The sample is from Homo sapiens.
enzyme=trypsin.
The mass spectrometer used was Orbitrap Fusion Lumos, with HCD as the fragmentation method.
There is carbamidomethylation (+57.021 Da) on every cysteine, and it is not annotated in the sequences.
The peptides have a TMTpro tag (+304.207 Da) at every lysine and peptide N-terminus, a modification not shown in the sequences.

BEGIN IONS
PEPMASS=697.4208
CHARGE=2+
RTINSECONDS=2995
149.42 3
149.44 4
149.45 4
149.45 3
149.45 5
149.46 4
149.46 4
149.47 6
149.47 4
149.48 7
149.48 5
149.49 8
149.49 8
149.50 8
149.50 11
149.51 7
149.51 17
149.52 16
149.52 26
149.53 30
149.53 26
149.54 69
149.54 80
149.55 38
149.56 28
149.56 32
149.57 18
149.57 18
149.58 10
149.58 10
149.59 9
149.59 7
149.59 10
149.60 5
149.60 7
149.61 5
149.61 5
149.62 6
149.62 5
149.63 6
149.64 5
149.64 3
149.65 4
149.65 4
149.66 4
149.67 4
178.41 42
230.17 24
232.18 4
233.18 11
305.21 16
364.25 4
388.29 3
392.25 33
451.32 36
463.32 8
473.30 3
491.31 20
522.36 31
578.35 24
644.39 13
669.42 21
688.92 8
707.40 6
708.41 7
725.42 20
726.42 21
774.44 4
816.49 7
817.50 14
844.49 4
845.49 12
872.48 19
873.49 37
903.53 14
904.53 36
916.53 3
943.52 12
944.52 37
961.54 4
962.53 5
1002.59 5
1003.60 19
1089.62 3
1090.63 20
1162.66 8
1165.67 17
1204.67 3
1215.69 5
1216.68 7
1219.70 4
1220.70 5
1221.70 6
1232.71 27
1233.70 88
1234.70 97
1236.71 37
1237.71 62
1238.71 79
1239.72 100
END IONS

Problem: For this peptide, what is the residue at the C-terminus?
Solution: K (lysine).

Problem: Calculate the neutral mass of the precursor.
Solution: 1392.827 Da, which is the difference m/z − 1.00728 multiplied by 2.

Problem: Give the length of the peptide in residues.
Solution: A total of 7 residues.

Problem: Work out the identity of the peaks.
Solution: 451.32 [y1 +K], 522.36 [y2 +A], 669.42 [y3 +F], 816.49 [y4 +F], 903.53 [y5 +S], 1002.59 [y6 +V], 392.25 [b1 +S], 491.31 [b2 +V], 578.35 [b3 +S], 725.42 [b4 +F], 872.48 [b5 +F], 943.52 [b6 +A], 473.30 [b2-H2O], 707.40 [b4-H2O], 364.25 [a1], 463.32 [a2], 844.49 [a5], 305.21 [cleaved tag]

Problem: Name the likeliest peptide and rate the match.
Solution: SVSFFAK
Probability correct: 0.99